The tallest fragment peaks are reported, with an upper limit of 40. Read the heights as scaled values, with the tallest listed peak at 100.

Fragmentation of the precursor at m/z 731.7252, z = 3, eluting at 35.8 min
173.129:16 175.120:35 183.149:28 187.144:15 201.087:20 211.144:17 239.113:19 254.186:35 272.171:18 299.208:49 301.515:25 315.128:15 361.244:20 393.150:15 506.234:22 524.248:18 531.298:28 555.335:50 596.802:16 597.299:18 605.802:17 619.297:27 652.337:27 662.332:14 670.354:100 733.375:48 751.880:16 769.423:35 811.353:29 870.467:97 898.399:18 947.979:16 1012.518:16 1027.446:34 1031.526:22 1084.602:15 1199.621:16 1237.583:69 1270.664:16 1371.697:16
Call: (+57.02)-LKAEVSHTADTITVDGHTIK (very low); alternatively LK(+57.02)AEVSHTADTITVDGHTIK (very low)
Fragment ions, taking the likeliest candidate:
mz,ion
361.244,y3
670.354,y6
769.423,y7
870.467,y8
1084.602,y10
1199.621,y11
1270.664,y12
1371.697,y13
947.979,y18^2
299.208,b2
605.802,b11^2
652.337,y6-H2O
596.802,b11-H2O^2
597.299,b11-NH3^2
201.087,internal AE
239.113,internal HT

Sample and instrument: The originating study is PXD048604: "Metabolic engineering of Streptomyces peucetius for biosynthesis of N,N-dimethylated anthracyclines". In terms of species, the sample is from Streptomyces peucetius subsp. caesius. Cleaved with trypsin. Instrument and fragmentation method: Q Exactive HF, HCD.